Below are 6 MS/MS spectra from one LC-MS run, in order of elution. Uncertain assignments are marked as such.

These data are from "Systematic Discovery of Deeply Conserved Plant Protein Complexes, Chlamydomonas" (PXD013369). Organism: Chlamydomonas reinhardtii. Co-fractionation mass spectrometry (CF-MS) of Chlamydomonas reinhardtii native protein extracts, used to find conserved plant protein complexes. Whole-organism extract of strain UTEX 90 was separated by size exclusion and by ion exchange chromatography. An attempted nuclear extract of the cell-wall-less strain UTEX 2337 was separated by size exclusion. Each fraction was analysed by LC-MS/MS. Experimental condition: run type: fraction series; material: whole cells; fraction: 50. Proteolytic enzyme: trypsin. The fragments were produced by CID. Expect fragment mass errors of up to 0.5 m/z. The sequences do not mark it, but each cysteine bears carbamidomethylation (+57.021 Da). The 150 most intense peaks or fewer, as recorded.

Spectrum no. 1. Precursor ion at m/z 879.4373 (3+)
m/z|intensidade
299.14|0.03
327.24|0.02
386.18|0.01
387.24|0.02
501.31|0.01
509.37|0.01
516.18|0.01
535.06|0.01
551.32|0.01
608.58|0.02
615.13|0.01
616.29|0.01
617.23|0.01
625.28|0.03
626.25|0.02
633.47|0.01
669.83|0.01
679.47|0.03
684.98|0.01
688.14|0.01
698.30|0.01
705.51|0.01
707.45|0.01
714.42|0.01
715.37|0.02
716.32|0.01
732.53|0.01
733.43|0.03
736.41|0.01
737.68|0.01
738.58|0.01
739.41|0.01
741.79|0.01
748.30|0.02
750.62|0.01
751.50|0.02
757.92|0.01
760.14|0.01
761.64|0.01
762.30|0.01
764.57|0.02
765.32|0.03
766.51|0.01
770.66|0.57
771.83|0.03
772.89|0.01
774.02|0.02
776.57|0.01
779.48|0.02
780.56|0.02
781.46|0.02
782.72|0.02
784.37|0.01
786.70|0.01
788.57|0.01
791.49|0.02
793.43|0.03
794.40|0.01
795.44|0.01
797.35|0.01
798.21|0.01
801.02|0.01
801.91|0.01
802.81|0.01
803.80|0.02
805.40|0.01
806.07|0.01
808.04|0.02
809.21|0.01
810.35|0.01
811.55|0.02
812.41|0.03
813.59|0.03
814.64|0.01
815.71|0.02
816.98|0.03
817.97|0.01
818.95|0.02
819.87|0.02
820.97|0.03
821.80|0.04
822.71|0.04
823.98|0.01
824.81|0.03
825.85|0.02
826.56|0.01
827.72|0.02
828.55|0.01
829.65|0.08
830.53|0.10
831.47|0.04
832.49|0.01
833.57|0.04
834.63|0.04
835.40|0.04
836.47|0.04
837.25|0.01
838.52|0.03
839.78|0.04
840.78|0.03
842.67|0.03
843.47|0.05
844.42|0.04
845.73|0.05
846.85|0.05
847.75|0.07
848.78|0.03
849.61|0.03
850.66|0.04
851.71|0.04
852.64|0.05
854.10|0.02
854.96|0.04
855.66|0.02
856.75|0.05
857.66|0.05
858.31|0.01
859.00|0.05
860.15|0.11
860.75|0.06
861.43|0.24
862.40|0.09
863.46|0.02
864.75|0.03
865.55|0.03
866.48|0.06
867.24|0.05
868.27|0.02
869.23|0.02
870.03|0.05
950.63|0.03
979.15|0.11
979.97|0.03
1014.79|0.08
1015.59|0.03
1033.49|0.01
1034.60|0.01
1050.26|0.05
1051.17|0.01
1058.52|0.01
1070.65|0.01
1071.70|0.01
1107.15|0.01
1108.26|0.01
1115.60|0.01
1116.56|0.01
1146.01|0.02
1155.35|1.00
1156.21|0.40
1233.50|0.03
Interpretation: VAGVPLAAGGQGGAGGAGGDGSGAGGGGAGSKPR selected as M+1 (90%)
Matched intensity: 35%
Protein's organism: Chlamydomonas reinhardtii
Ion assignments: 1155.35 y30(2+), 770.66 y30(3+), 861.43 b23(2+), 979.15 y26(2+), 843.47 y10, 793.43 b10, 679.47 b8, 794.40 b10 iso1

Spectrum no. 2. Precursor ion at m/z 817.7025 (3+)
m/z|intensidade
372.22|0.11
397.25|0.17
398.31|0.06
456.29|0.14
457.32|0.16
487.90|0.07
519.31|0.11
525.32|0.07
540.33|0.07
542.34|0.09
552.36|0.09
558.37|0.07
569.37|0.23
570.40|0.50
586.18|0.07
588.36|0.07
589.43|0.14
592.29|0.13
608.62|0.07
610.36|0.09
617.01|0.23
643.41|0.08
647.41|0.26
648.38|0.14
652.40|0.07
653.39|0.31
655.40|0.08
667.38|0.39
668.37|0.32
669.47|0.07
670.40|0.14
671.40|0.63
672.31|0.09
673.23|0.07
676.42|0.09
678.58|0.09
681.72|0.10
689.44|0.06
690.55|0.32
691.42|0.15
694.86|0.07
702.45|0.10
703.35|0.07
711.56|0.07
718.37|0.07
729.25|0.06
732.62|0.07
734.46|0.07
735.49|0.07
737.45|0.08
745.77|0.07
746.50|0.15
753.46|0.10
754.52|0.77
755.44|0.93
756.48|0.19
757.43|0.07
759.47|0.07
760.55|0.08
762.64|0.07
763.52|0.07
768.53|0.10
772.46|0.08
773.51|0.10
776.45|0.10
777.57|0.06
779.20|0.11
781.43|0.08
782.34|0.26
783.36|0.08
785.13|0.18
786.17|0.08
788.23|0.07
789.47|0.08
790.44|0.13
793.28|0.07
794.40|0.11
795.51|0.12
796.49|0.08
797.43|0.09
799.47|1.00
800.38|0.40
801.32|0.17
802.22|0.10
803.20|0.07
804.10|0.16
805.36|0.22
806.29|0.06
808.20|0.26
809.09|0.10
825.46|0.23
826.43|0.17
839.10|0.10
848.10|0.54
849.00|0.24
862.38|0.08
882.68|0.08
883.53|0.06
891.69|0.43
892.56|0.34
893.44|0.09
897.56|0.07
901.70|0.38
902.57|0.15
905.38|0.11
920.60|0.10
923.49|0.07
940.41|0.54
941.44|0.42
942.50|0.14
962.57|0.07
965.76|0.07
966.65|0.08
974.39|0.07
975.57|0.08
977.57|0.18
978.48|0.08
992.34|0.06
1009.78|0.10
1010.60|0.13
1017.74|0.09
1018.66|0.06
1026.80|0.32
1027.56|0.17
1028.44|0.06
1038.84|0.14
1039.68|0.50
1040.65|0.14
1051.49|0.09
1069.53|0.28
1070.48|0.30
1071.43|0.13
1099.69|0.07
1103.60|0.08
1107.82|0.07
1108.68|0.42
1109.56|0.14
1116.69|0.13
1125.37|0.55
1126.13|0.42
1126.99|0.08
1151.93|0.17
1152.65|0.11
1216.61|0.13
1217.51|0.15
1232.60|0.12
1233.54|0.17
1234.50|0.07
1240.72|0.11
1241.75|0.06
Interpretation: AKGDFKPDDEEFEDASGNVYSK selected as M+3 (85%) / AKGDFKPDDEEFEDASGN[Deamidated]VYSK selected as M+2 (15%)
Matched intensity: 27%
Protein's organism: Chlamydomonas reinhardtii
Ion assignments (first sequence): 754.52 y7, 1125.37 y20(2+), 940.41 y9, 848.10 b15(2+), 891.69 b16(2+), 667.38 y6, 901.70 y16(2+), 690.55 b12(2+), 1026.80 b19(2+), 1069.53 y10, 647.41 b6, 825.46 y8, 617.01 b11(2+), 397.25 y3, 648.38 b6 iso1, 1216.61 y11, 795.51 y14(2+), 1232.60 b11, 372.22 b4, 519.31 b5, 1051.49 y10-H2O, 610.36 y5, 552.36 b10(2+), 1103.60 b10, 923.49 y9-NH3, 398.31 y3 iso1

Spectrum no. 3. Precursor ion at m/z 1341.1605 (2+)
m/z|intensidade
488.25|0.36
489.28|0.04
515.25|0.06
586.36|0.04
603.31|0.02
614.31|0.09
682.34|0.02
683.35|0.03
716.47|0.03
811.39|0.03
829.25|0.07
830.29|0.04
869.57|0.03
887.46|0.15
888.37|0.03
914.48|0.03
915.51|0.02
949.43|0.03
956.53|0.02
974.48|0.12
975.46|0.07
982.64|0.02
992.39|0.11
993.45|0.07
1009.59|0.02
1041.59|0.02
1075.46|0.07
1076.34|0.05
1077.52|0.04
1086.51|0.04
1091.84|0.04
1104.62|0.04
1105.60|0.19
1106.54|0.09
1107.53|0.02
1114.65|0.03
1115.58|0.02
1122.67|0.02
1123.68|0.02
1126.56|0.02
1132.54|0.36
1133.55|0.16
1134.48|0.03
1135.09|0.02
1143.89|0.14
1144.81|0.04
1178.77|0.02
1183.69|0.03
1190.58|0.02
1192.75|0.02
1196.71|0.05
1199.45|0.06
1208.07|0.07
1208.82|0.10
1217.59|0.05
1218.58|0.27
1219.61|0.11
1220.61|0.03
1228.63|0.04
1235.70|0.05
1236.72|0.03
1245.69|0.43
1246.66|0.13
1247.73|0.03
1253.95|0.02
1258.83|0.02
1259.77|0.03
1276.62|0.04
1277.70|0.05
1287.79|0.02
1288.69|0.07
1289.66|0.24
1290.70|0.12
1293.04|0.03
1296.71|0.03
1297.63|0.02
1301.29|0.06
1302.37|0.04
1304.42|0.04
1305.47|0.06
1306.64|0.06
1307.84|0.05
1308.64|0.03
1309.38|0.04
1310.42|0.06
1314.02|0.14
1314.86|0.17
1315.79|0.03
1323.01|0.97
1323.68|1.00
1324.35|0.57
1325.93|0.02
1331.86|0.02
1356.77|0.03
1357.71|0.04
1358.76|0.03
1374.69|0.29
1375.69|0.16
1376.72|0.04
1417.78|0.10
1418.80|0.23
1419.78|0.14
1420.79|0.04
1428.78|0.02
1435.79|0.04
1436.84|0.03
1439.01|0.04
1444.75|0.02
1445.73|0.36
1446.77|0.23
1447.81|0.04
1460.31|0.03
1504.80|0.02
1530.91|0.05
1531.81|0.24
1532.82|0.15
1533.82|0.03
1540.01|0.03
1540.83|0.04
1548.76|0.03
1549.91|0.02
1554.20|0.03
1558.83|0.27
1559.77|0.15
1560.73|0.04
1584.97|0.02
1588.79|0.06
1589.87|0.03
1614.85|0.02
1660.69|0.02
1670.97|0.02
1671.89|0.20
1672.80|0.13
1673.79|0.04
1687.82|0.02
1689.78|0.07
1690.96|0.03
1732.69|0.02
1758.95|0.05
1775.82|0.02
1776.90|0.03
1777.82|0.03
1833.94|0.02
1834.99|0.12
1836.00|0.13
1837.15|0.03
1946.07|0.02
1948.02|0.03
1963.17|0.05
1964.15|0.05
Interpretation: QHEHVSQYLLAELGTSGNLDGQQR selected as M+1 (99%)
Matched intensity: 53%
Protein's organism: Chlamydomonas reinhardtii
Ion assignments: 1245.69 y12, 1445.73 y14, 488.25 y4, 1132.54 y11, 1374.69 y13, 1558.83 y15, 1218.58 b10-NH3, 1531.81 b13-NH3, 1289.66 b11-NH3, 1446.77 y14 iso1, 1671.89 y16, 1105.60 b9-NH3, 1133.55 y11 iso1, 1375.69 y13 iso1, 1559.77 y15 iso1, 887.46 y8, 1532.82 b13-NH3 iso1, 1143.89 y21(2+), 1672.80 y16 iso1, 1246.66 y12 iso1, 1836.00 y17 iso1, 1834.99 y17, 974.48 y9, 1290.70 b11-NH3 iso1, 992.39 b8-NH3, 1219.61 b10-NH3 iso1, 1417.78 b12-H2O, 614.31 b5-NH3, 1106.54 b9-NH3 iso1, 975.46 y9 iso1, 1075.46 y10, 1288.69 b11-H2O, 1689.78 b15-NH3, 993.45 b8-NH3 iso1, 515.25 b4-NH3, 1588.79 b14-NH3, 1217.59 b10-H2O, 1076.34 y10 iso1, 1235.70 b10, 1540.83 y15-H2O, 1435.79 b12, 489.28 y4 iso1, 1104.62 b9-H2O, 1228.63 y12-NH3, 1589.87 b14-NH3 iso1, 1236.72 b10 iso1, 1690.96 b15-NH3 iso1, 1776.90 b16-NH3, 716.47 y6, 1777.82 b16-NH3 iso1, 888.37 y8 iso1, 1356.77 y13-H2O, 1436.84 b12 iso1, 1948.02 b18-NH3, 1548.76 b13, 1009.59 b8, 1549.91 b13 iso1, 956.53 y9-H2O, 1833.94 b17-NH3, 1122.67 b9, 1775.82 b16-H2O

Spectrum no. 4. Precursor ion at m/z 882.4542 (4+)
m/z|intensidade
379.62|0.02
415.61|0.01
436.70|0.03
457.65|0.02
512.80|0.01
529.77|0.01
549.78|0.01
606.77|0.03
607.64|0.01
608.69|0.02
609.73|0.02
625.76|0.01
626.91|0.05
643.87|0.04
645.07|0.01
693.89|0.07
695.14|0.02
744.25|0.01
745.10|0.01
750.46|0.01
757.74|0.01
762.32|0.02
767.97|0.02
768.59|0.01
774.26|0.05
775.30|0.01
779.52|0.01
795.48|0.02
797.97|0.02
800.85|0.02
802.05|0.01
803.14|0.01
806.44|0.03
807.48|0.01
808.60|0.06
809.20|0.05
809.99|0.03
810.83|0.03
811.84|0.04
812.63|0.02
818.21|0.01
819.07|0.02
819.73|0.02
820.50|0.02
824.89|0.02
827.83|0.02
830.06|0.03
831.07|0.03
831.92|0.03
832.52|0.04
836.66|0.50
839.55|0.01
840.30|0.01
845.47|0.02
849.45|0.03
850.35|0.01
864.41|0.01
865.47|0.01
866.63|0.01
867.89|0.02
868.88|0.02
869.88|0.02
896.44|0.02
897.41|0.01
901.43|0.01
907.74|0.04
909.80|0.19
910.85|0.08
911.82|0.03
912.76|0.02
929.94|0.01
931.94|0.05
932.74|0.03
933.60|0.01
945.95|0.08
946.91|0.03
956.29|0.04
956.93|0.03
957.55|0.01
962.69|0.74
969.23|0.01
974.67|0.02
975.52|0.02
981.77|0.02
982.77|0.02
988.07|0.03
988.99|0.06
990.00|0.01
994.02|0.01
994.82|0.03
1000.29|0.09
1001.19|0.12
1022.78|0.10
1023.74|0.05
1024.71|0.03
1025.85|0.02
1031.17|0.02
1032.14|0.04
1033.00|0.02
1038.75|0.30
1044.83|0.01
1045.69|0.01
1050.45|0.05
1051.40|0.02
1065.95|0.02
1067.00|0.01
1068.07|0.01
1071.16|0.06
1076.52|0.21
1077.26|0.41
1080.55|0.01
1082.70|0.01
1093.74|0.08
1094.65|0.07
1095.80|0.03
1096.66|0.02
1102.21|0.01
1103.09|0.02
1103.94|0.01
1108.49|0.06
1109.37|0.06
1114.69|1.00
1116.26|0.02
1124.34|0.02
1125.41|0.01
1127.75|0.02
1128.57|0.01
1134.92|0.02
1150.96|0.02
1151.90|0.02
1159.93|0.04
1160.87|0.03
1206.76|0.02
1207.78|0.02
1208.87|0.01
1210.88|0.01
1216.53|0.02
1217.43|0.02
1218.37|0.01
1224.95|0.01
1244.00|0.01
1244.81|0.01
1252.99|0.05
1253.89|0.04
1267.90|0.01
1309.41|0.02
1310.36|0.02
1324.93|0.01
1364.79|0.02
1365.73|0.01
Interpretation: SVLDNNPELYIHLQPNKADGTLAITDSGIGMTK selected as M+1 (80%) / SVLDNNPELYIHLQPN[Deamidated]KADGTLAITDSGIGMTK (5%) / SVLDNN[Deamidated]PELYIHLQPNKADGTLAITDSGIGMTK (5%) / SVLDN[Deamidated]NPELYIHLQPNKADGTLAITDSGIGMTK (5%)
Protein's organism: Chlamydomonas reinhardtii
Ion assignments (first sequence): 1076.52 y30(3+) or y11-NH3, 909.80 y9, 1022.78 y10, 1000.29 y28(3+), 1093.74 y11, 910.85 y9 iso1, 1094.65 y11 iso1, 808.60 y8, 1252.99 b23(2+), 1023.74 y10 iso1, 1217.43 b22(2+)

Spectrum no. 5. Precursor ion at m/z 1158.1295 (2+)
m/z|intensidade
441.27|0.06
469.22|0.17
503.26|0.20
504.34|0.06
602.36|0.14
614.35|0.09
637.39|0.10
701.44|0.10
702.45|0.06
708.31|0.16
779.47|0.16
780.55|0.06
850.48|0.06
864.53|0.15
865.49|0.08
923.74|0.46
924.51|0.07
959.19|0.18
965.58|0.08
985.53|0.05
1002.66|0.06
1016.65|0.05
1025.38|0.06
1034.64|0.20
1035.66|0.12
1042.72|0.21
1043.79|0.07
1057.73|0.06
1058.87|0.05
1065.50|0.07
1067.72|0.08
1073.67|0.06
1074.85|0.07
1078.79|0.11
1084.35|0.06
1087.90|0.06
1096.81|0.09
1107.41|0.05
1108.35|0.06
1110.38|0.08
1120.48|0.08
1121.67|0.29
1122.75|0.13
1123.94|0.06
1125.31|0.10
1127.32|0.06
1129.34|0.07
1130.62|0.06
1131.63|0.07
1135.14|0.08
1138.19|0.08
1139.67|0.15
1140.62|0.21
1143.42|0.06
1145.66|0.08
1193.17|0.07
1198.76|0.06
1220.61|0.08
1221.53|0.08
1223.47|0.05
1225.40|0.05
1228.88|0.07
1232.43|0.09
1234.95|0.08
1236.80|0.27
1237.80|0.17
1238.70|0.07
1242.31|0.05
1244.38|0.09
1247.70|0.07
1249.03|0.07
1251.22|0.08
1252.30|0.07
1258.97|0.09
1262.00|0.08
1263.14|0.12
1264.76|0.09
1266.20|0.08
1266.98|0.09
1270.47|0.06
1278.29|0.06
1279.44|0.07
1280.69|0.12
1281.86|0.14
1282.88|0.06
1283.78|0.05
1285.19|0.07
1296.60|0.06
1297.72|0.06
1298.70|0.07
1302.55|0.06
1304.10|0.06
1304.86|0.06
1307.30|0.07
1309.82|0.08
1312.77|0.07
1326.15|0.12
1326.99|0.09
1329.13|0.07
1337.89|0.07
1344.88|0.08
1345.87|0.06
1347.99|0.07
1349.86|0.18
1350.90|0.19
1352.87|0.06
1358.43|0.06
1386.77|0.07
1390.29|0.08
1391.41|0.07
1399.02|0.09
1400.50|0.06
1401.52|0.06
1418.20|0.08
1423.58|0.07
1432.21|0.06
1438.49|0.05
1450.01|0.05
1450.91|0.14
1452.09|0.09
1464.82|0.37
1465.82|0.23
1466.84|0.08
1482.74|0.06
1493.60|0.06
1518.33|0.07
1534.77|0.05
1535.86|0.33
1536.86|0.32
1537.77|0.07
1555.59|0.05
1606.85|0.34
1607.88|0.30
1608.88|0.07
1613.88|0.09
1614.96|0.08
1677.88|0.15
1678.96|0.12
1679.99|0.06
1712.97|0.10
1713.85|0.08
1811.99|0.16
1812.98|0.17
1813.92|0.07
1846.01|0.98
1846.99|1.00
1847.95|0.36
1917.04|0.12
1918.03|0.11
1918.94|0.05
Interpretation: ALAAAAPAAAADLDSGLYVVGWLK selected as M+1 (99%)
Matched intensity: 53%
Protein's organism: Chlamydomonas reinhardtii
Ion assignments: 1846.99 y18 iso1, 1846.01 y18, 923.74 y18(2+), 1464.82 y13, 1606.85 y15, 1535.86 y14, 1536.86 y14 iso1, 1607.88 y15 iso1, 1121.67 y10, 1236.80 y11, 1465.82 y13 iso1, 503.26 y4, 1034.64 y9, 959.19 y19(2+), 1349.86 y12, 469.22 b6, 1812.98 b20 iso1, 1237.80 y11 iso1, 779.47 b10, 708.31 b9, 1811.99 b20, 1677.88 y16, 864.53 y7, 602.36 y5, 1450.91 b17, 1122.75 y10 iso1, 1280.69 b15, 1035.66 y9 iso1, 1917.04 y19, 1678.96 y16 iso1, 1918.03 y19 iso1, 701.44 y6, 1712.97 b19, 637.39 b8, 1452.09 b17 iso1, 1613.88 b18, 1713.85 b19 iso1, 1614.96 b18 iso1, 865.49 y7 iso1, 965.58 b12, 850.48 b11, 702.45 y6 iso1, 441.27 a6, 780.55 b10 iso1, 504.34 y4 iso1, 1016.65 y9-H2O

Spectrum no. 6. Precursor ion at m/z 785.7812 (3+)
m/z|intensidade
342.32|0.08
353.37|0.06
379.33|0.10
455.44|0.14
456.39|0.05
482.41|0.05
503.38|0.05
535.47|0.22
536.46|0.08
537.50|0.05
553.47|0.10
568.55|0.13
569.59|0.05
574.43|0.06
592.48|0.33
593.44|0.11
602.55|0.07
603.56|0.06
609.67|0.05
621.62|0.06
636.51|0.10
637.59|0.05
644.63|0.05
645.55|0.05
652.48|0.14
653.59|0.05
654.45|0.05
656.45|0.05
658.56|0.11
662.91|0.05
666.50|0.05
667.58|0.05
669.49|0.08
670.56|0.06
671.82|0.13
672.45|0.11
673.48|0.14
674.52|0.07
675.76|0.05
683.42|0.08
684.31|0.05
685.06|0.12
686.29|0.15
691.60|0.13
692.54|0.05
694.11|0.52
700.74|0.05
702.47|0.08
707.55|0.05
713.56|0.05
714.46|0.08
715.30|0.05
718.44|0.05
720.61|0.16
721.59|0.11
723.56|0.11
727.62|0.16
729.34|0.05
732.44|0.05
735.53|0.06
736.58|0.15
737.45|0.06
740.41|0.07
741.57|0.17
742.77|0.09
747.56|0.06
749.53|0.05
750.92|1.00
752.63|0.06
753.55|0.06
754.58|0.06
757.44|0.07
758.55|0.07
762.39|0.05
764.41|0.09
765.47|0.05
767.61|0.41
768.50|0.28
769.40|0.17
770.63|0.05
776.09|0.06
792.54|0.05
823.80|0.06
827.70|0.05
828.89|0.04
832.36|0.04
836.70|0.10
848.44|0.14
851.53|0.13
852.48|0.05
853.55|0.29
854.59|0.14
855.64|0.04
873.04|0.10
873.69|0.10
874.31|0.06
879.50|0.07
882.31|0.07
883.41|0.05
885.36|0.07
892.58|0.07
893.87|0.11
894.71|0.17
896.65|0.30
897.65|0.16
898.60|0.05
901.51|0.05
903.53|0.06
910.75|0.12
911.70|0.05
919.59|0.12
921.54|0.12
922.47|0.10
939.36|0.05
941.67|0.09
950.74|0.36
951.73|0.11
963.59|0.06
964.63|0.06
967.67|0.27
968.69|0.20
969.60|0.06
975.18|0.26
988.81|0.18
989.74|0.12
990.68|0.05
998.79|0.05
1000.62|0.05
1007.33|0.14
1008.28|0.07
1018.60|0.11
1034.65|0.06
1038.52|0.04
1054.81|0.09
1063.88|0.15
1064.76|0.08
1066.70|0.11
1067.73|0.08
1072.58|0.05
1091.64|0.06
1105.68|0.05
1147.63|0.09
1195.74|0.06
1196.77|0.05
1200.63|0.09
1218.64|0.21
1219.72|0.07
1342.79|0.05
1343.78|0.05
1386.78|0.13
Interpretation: DILLLDVAPLSLGIETVGGVMTK selected as M+1 (99%)
Matched intensity: 25%
Protein's organism: Chlamydomonas reinhardtii
Ion assignments: 694.11 y14-H2O(2+), 950.74 b9 or y19(2+), 592.48 y6, 853.55 b8, 535.47 y5, 988.81 b20(2+), 1063.88 y21(2+) or b10, 1007.33 y20(2+), 854.59 b8 iso1, 673.48 y7-H2O, 455.44 b4, 568.55 b5, 691.60 y7, 921.54 y9, 910.75 b18(2+), 593.44 y6 iso1, 379.33 y3, 836.70 y17(2+), 536.46 y5 iso1, 342.32 b3, 1034.65 y10, 1091.64 y11, 574.43 y6-H2O, 792.54 y8, 692.54 y7 iso1, 569.59 b5 iso1, 456.39 b4 iso1